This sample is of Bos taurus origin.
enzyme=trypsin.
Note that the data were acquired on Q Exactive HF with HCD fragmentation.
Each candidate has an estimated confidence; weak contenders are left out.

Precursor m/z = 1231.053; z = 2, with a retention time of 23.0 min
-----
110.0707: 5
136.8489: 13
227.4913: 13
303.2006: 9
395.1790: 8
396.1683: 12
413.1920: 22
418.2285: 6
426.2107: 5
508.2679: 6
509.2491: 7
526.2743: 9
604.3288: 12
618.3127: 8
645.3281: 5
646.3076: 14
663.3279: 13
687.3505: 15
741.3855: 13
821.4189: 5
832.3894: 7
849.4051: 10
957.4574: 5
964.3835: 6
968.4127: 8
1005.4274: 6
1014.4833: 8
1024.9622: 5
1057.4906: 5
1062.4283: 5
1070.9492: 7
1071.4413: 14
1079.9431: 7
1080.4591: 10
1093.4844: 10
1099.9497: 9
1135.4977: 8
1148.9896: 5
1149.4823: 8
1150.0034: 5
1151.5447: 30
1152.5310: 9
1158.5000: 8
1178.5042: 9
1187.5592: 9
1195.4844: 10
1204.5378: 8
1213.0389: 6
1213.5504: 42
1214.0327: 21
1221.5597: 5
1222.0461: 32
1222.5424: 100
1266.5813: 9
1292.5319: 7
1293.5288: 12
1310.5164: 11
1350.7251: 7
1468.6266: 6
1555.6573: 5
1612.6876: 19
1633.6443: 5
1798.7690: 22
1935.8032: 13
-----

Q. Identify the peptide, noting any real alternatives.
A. QFHLHWGSSDDHGSEHSVDGVK, 0.99

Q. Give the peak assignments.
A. 303.2006 y3; 418.2285 y4; 604.3288 y6; 741.3855 y7; 957.4574 y9; 1014.4833 y10; 1151.5447 y11; 1266.5813 y12; 1468.6266 y14; 1555.6573 y15; 1612.6876 y16; 1798.7690 y17; 1935.8032 y18; 968.4127 y18++; 1024.9622 y19++; 1093.4844 y20++; 413.1920 b3; 526.2743 b4; 663.3279 b5; 849.4051 b6; 1079.9431 b19++; 1158.5000 y21-NH3++; 395.1790 b3-H2O; 396.1683 b3-NH3; 508.2679 b4-H2O; 509.2491 b4-NH3; 645.3281 b5-H2O; 646.3076 b5-NH3; 832.3894 b6-NH3; 1178.5042 b10-NH3; 1292.5319 b11-H2O; 1293.5288 b11-NH3; 964.3835 b17-NH3++; 1070.9492 b19-H2O++; 1071.4413 b19-NH3++; 1099.9497 b20-NH3++; 1148.9896 b21-H2O++; 1149.4823 b21-NH3++; 821.4189 a6; 1222.0461 p-H2O++; 1222.5424 p-NH3++; 110.0707 immonium H

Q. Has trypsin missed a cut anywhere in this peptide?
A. It has none.

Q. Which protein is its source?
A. Carbonic anhydrase 3 (CA3, Q3SZX4), residues 92 to 113.

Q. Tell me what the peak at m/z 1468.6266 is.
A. The peak at m/z 1468.6266 belongs to y14, i.e. the last 14 residues (SDDHGSEHSVDGVK), charge 1+.

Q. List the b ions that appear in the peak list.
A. b3, b4, b5, b6 and b19.